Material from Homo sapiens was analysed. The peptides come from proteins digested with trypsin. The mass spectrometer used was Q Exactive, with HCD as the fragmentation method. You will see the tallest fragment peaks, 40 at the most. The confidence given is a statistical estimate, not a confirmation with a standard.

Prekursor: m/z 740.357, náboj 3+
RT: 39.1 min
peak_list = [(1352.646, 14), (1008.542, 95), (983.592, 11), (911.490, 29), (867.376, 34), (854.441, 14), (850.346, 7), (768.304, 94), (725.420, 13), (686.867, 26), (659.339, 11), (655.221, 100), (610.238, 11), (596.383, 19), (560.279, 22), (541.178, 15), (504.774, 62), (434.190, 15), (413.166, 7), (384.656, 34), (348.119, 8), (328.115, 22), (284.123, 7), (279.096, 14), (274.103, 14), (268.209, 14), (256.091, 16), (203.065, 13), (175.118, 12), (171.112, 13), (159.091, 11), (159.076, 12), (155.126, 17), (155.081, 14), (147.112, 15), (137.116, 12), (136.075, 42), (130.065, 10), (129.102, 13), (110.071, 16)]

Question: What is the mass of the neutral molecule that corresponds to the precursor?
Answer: 2218.049 Da, which is the difference m/z − 1.00728 multiplied by 3.

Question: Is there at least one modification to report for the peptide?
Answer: Yes, it is modified: carbamidomethylation on C2 and a heavy SILAC label on K21.

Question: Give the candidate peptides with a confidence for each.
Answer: HC(+57.02)DQNLVASDAPGEEGTGILK(+8.01), 0.99

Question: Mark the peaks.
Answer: 155.126 y1, 268.209 y2, 596.383 y6, 725.420 y7, 911.490 y9, 1008.542 y10, 504.774 y10++, 541.178 b4, 655.221 b5, 328.115 b5++, 768.304 b6, 384.656 b6++, 867.376 b7, 434.190 b7++, 137.116 y1-H2O, 850.346 b7-NH3, 155.081 internal PG, 159.076 internal AS, 171.112 internal VA, 203.065 internal SD, 256.091 internal ASD-H2O, 274.103 internal ASD, 284.123 internal DAP, 413.166 internal PGEE, 110.071 immonium H